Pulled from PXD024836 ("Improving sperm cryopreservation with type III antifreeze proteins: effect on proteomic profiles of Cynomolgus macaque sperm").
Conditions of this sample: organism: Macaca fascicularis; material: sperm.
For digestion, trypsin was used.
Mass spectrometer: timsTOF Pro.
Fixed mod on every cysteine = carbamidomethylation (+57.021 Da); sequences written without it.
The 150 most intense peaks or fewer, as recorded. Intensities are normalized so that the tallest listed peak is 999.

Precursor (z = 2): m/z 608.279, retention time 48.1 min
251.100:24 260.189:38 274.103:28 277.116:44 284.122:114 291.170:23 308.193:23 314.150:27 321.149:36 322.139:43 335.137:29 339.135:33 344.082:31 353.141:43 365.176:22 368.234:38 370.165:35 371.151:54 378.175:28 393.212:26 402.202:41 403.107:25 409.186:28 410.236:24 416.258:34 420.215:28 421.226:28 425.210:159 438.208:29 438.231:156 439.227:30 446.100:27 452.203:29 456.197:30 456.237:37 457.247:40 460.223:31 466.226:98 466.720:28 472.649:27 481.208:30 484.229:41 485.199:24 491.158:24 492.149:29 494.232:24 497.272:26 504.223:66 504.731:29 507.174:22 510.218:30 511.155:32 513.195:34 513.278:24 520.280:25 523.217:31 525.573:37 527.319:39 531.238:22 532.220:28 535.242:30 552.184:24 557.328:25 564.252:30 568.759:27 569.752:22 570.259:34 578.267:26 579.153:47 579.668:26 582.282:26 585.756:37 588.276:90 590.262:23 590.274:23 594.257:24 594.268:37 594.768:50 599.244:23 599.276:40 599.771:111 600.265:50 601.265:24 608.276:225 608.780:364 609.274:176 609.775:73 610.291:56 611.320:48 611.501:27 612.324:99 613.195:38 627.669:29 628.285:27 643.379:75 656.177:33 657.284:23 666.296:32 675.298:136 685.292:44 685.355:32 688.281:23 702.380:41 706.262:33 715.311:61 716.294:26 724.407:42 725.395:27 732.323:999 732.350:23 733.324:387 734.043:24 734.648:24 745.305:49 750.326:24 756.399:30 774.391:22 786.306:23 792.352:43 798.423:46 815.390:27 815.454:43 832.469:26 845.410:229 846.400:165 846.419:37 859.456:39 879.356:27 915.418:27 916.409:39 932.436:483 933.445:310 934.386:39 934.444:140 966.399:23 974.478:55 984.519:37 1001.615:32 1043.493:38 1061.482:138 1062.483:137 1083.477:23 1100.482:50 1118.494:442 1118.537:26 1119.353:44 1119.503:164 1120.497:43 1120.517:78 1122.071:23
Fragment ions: 732.323 [y6], 932.436 [y8], 1118.494 [y10], 733.324 [y6 iso1], 933.445 [y8 iso1], 845.410 [y7], 608.276 [prec++], 1119.503 [y10 iso1], 425.210 [y3], 934.444 [y8 iso2], 1061.482 [y9], 1062.483 [y9 iso1], 675.298 [y5], 284.122 [b3], 599.771 [prec-NH3++], 466.226 [b5-H2O], 588.276 [y4], 715.311 [y6-NH3], 371.151 [b4], 1100.482 [y10-H2O], 353.141 [b4-H2O], 1120.497 [y10 iso2], 484.229 [b5], 599.276 [prec-H2O++], 456.237 [a5], 846.419 [y7 iso1], 321.149 [y2-NH3], 570.259 [y4-H2O], 274.103 [int(GES)], 466.720 [y8++], 915.418 [y8-NH3], 628.285 [b7], 251.100 [int(SY)], 657.284 [y5-H2O], 531.238 [y9++]
Top hit: PGESLGSYSYR
P(correct): 0.99
PTMs: none; Calculated mass: 1214.5568 Da; Backbone bonds with an ion: 8 of 10; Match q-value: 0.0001; Observed mass: 1214.543 Da; Stretches of unproven order: S9-R11